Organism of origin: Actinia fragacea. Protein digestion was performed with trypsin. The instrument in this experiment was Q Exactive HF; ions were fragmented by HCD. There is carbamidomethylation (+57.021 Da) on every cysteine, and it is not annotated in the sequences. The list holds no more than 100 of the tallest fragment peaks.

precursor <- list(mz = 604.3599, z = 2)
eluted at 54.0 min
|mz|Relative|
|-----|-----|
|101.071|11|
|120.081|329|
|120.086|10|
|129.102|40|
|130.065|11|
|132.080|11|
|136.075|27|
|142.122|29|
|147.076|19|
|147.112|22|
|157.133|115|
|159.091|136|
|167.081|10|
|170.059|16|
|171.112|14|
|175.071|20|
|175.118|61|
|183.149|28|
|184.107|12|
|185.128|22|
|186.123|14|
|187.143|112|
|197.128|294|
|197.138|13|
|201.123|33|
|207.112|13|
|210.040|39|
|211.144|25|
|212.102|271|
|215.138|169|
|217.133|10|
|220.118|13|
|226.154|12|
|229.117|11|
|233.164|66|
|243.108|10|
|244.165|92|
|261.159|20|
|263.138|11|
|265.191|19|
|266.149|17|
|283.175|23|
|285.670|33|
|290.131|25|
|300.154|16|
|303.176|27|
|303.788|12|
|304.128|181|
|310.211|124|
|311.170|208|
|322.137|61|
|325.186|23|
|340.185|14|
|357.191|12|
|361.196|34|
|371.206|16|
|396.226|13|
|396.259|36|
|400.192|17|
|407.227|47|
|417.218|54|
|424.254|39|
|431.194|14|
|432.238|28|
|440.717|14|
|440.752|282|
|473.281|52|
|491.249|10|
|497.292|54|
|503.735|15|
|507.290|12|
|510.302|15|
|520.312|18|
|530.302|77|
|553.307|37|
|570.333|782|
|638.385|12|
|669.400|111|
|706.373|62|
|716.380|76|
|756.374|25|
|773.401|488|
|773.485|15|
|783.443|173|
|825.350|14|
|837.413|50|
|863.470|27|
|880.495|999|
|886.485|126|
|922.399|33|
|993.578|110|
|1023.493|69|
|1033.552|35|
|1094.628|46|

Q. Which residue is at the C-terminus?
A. That is arginine (R).

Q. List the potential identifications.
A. ITLPNVPGLQR
Reliability: near certain, 99%

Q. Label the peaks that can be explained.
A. 175.118 (y1), 303.176 (y2), 473.281 (y4), 570.333 (y5), 285.670 (y5++), 669.400 (y6), 783.443 (y7), 880.495 (y8), 440.752 (y8++), 993.578 (y9), 497.292 (y9++), 1094.628 (y10), 215.138 (b2), 638.385 (b6), 553.307 (y5-NH3), 863.470 (y8-NH3), 432.238 (y8-NH3++), 197.128 (b2-H2O), 310.211 (b3-H2O), 187.143 (a2), 171.112 (GL internal), 183.149 (LP-CO internal), 184.107 (PN-CO internal), 211.144 (LP internal), 212.102 (PN internal), 311.170 (PNV internal), 325.186 (LPN internal), 424.254 (LPNV internal), 101.071 (immonium Q)

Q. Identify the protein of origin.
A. Fimbrin (LOC116306387, A0A6P8J2J9, Actinia tenebrosa), residues 274 to 284.